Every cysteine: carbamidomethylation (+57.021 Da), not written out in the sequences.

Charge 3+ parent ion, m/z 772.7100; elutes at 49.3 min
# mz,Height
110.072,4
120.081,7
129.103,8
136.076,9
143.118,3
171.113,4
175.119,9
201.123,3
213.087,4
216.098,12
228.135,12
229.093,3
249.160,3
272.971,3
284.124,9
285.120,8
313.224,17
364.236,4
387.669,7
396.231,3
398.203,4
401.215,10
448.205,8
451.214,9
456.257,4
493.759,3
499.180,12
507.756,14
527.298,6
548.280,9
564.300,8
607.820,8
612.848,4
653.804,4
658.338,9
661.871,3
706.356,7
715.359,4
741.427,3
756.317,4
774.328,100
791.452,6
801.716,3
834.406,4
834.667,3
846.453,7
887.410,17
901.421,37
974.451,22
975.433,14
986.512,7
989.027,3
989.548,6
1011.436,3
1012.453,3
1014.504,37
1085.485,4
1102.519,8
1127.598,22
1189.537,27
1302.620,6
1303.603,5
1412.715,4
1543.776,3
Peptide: REGIAMDQLLSQSLPNDGDEK
Est. probability: 99%
Other candidates: n/a
Formula: C95H158N28O37S; Theoretical neutral mass: 2315.1063 Da; Intensity explained: 68%; Cleavages seen: 12 of 20; Source protein: Programmed cell death protein 2-like (PDCD2L, Q9BRP1); Protein positions: 217-237; Protein's organism: Homo sapiens
Assignments: y7 (774.328); b8 (901.421); b9 (1014.504); y11 (1189.537); b10 (1127.598); y9 (974.451); y8 (887.410); b9^2 (507.756); PNDGD internal (499.180); SQ internal (216.098); b6 (658.338); b8^2 (451.214); b10^2 (564.300); b11^2 (607.820); y1-18 (129.103); y4 (448.205); y10 (1102.519); a9 (986.512); b13-18^2 (706.356); y7^2 (387.669); y12 (1302.620); b5 (527.298); GI internal (171.113); b4 (456.257); y7-18 (756.317); y10-17 (1085.485); b13^2 (715.359); LS internal (201.123); GI-28 internal (143.118); y14 (1543.776)

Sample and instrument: Source organism: Homo sapiens. Fragmented using HCD.